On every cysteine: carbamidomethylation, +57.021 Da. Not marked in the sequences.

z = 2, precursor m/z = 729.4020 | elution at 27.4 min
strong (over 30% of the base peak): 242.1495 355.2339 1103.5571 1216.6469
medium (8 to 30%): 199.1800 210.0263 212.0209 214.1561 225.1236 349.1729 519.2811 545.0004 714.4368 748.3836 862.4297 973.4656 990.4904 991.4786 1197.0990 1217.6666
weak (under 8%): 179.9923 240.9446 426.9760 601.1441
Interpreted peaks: 349.1729 (y3 +SDK) | 519.2811 (y5 +GL) | 748.3836 (y7 +TQ) | 862.4297 (y8 +N) | 990.4904 (y9 +Q) | 1103.5571 (y10 +I) | 1216.6469 (y11 +I) | 242.1495 (b2 +IQ) | 355.2339 (b3 +I) | 973.4656 (y9-NH3) | 225.1236 (b2-NH3) | 214.1561 (a2)
Candidate peptides:
1) IQIIQNTQGLSDK - 0.99
Mass error: +0.6 ppm | Intensity explained: 76% | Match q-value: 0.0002 | Neutral mass: 1456.789 Da | Order not fixed by the main ion series: I1-Q2, T7-Q8, G9-L10, S11-K13

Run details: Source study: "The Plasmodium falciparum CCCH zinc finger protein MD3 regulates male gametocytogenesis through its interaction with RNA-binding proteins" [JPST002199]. Recorded for this sample: organism: Plasmodium falciparum. Digestion protease: trypsin. Ion dissociation was performed by HCD.